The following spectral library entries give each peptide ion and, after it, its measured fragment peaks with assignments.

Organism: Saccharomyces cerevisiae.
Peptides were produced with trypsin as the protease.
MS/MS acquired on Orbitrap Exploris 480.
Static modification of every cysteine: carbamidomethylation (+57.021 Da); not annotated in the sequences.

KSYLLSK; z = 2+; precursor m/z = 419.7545
x: 720.391, int: 9
x: 710.409, int: 92, id: y6
x: 692.398, int: 11, id: b6
x: 623.375, int: 20, id: y5
x: 605.361, int: 7, id: b5
x: 588.339, int: 7, id: b5-NH3
x: 492.278, int: 7, id: b4
x: 477.272, int: 7, id: SYLL internal
x: 475.255, int: 15, id: b4-NH3
x: 460.313, int: 15, id: y4
x: 411.243, int: 17, id: precursor-NH3 2+
x: 405.216, int: 11
x: 378.017, int: 11
x: 364.185, int: 37, id: SYL internal
x: 362.170, int: 6, id: b3-NH3
x: 347.229, int: 24, id: y3
x: 342.978, int: 6
x: 251.101, int: 38, id: SY internal
x: 234.145, int: 43, id: y2
x: 226.020, int: 42
x: 216.135, int: 16, id: b2
x: 208.009, int: 27
x: 199.106, int: 8, id: b2-NH3
x: 192.999, int: 41
x: 186.123, int: 7
x: 175.120, int: 15
x: 171.113, int: 10
x: 169.096, int: 8
x: 150.988, int: 18
x: 149.023, int: 30
x: 147.113, int: 43, id: y1
x: 136.075, int: 11, id: imm Y
x: 134.993, int: 24
x: 132.978, int: 14
x: 130.086, int: 29, id: y1-NH3
x: 129.102, int: 100, id: y1-H2O
x: 123.305, int: 5
x: 120.081, int: 21
x: 113.469, int: 5
x: 110.072, int: 10
x: 108.403, int: 7
x: 101.107, int: 10, id: a1
Confidence in the match: high

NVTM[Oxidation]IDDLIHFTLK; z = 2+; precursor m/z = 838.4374
x: 1463.742, int: 5
x: 1462.761, int: 35, id: y12
x: 1444.771, int: 4
x: 1399.736, int: 5
x: 1398.761, int: 40, id: y12-CH4SO
x: 1380.749, int: 5
x: 1361.714, int: 23, id: y11
x: 1343.712, int: 4, id: y11-H2O
x: 1316.661, int: 4
x: 1315.636, int: 4, id: b11
x: 1298.676, int: 5
x: 1297.715, int: 25, id: y11-CH4SO
x: 1252.636, int: 4
x: 1224.648, int: 5
x: 1215.655, int: 9
x: 1214.676, int: 76, id: y10
x: 1203.561, int: 5
x: 1196.658, int: 6, id: y10-H2O
x: 1185.572, int: 4
x: 1168.562, int: 4, id: b10
x: 1111.591, int: 5
x: 1102.556, int: 12
x: 1101.593, int: 84, id: y9
x: 1083.581, int: 7, id: y9-H2O
x: 1068.583, int: 4
x: 1038.521, int: 6
x: 986.568, int: 26, id: y8
x: 955.476, int: 15
x: 937.474, int: 11
x: 891.454, int: 5
x: 871.539, int: 19, id: y7
x: 854.428, int: 11, id: b8-CH4SO
x: 842.404, int: 8
x: 806.438, int: 13, id: precursor-CH4SO 2+
x: 797.432, int: 5
x: 790.403, int: 4
x: 786.411, int: 8
x: 758.457, int: 20, id: y6
x: 754.405, int: 7
x: 741.361, int: 13
x: 731.884, int: 31, id: y12 2+
x: 722.883, int: 6, id: y12-H2O 2+
x: 707.372, int: 6
x: 705.312, int: 4
x: 699.884, int: 26, id: y12-CH4SO 2+
x: 692.340, int: 10
x: 690.880, int: 6
x: 681.360, int: 12, id: y11 2+
x: 664.343, int: 5
x: 649.362, int: 9, id: y11-CH4SO 2+
x: 645.371, int: 59, id: y5
x: 627.354, int: 11
x: 621.303, int: 18
x: 607.841, int: 6, id: y10 2+
x: 604.268, int: 5
x: 594.281, int: 6
x: 593.302, int: 10
x: 592.226, int: 6
x: 575.287, int: 4, id: b5
x: 522.234, int: 32
x: 508.312, int: 26, id: y4
x: 499.265, int: 5, id: IHFT internal
x: 494.239, int: 13
x: 490.303, int: 4, id: y4-H2O
x: 477.205, int: 7, id: TM[Oxidation]ID internal
x: 464.288, int: 9
x: 462.202, int: 13, id: b4
x: 444.191, int: 18, id: b4-H2O
x: 386.183, int: 4, id: HFT internal
x: 376.152, int: 4, id: M[Oxidation]ID internal
x: 375.166, int: 29
x: 362.174, int: 6, id: TM[Oxidation]I internal
x: 361.245, int: 21, id: y3
x: 358.143, int: 11
x: 317.218, int: 5
x: 315.165, int: 18, id: b3
x: 298.137, int: 4, id: b3-NH3
x: 297.155, int: 17, id: b3-H2O
x: 285.135, int: 5, id: HF internal
x: 266.149, int: 4
x: 260.197, int: 10, id: y2
x: 249.090, int: 32, id: TM[Oxidation] internal
x: 233.131, int: 6
x: 231.080, int: 10, id: TM[Oxidation]-H2O internal
x: 214.118, int: 44, id: b2
x: 214.053, int: 17
x: 212.103, int: 13
x: 186.124, int: 100, id: a2
x: 185.092, int: 5
x: 169.097, int: 11
x: 167.081, int: 4
x: 157.098, int: 4
x: 150.055, int: 7
x: 147.113, int: 17, id: y1
x: 141.102, int: 8
x: 133.086, int: 15
x: 130.086, int: 7, id: y1-NH3
x: 129.102, int: 9, id: y1-H2O
x: 127.087, int: 4
x: 110.071, int: 7, id: imm H
Confidence in the match: high